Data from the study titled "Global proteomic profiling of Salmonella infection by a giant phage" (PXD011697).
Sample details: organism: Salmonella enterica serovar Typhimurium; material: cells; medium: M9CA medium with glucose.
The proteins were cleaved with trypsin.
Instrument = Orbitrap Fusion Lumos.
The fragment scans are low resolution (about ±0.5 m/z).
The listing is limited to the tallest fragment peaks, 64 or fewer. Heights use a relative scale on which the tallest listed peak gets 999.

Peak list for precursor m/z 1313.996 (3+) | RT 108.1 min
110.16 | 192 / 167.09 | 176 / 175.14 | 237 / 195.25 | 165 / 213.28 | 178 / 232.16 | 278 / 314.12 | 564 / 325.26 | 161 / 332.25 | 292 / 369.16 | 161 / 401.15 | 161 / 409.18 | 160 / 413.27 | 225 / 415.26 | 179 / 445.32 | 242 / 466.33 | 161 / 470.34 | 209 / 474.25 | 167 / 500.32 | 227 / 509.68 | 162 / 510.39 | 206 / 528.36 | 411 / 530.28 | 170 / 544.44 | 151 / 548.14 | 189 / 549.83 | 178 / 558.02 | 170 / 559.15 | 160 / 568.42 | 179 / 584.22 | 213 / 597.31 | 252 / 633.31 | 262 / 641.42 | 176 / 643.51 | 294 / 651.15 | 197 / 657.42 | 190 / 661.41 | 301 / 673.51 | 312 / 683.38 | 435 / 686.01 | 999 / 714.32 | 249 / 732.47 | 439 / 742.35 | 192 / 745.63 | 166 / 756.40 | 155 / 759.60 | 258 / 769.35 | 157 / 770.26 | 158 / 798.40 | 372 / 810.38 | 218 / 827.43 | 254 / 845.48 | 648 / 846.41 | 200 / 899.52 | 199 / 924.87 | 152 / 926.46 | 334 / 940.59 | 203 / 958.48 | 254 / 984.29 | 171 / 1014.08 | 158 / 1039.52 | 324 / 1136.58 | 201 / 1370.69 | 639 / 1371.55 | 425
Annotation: {"y1 +R": 175.14, "y2 +G": 232.16, "y3 +H": 369.16, "y4 +T": 470.34, "y5 +N": 584.22, "y6 +V": 683.38, "y7 +D": 798.40, "y8 +Q": 926.46, "y9 +I": 1039.52, "y12 +PSF": 1370.69, "y12++": 686.01, "b2 +GH": 195.25, "b3 +H": 332.25, "b5 +TD": 548.14, "b6 +I": 661.41, "b7 +A": 732.47, "b8 +I": 845.48, "b9 +I": 958.48, "b20++": 1014.08, "b3-H2O": 314.12, "b4-H2O": 415.26, "b5-H2O": 530.28, "b7-H2O": 714.32, "b8-H2O": 827.43, "b9-H2O": 940.59, "a2": 167.09, "a6": 633.31, "immonium H": 110.16, "b8 isotope": 846.41, "y12 isotope": 1371.55}
Top candidate: GHHTDIAIIMGLAGNLPDTVDIDSIPSFIQDVNTHGR, 0.45; else GHHTDIAIIM[Oxidation]GLAGNLPDTVDIDAIPSFIQDVNTHGR, 0.45
More than one peptide fits the precursor and some of the fragments.
Measured neutral mass: 3938.966 Da